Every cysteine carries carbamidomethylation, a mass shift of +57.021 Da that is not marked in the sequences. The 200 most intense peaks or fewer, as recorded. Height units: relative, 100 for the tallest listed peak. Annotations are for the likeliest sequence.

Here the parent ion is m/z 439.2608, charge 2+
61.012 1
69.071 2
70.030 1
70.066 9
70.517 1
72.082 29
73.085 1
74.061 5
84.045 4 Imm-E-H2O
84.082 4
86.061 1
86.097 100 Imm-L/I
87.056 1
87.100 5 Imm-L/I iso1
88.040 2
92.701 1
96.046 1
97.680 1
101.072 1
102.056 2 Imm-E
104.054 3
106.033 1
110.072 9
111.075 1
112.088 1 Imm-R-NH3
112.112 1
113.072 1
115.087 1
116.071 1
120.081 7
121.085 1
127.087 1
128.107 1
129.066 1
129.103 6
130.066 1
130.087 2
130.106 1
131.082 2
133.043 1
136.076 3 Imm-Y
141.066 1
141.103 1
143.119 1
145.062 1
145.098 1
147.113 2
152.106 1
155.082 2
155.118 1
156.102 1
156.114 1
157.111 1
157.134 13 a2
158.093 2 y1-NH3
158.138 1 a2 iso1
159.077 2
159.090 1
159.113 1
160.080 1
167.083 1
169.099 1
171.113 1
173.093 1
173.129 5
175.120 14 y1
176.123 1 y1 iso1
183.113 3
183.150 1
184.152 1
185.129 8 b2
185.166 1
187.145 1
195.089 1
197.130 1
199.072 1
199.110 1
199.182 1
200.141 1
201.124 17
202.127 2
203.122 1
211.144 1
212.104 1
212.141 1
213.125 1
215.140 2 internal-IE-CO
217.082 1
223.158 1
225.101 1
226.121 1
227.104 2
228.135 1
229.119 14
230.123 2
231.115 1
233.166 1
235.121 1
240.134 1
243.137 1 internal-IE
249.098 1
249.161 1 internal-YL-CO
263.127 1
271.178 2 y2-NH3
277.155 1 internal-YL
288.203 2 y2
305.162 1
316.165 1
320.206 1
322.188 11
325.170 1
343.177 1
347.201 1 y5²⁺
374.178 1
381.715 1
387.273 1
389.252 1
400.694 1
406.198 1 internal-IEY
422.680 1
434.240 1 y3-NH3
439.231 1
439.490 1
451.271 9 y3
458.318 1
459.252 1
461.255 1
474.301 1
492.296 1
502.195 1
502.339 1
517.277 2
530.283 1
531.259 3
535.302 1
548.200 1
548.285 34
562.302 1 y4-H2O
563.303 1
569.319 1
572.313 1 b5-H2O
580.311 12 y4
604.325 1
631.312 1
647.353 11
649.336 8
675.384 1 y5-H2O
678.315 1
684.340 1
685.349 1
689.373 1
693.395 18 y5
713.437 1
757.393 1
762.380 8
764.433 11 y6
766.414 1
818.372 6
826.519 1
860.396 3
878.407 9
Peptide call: LAIEYLR (0.50) or LALEYLR (0.50)

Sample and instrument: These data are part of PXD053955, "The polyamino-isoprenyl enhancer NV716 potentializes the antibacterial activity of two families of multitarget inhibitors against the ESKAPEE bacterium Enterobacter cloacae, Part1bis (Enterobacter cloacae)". The sample comes from Enterobacter cloacae. The sample: strain: ATCC 23355; material: cell lysate; extract: streptavidin enrichment of click-labelled proteins. Proteins were cut into peptides with trypsin. Spectrometer: Q Exactive Plus. Processing: isotope clusters collapsed and converted to charge 1; other peaks left as measured.